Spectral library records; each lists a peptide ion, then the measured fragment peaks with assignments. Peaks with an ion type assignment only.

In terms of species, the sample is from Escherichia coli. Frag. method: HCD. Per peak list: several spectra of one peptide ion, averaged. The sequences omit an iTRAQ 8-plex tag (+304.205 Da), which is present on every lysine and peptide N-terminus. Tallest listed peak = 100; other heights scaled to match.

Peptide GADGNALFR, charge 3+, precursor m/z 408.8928
158.093 22 y1-NH3
172.072 15 int. GN
175.120 79 y1
305.162 24 y2-NH3
305.209 12 whole tag
322.189 63 y2
362.232 100 b1
405.273 18 a2
433.269 37 b2
435.275 32 y3
506.311 31 y4
548.295 21 b3
605.320 17 b4
620.351 10 y5
660.346 15 y6-NH3
677.373 8 y6
719.359 13 b5
Confidence: secure, 99%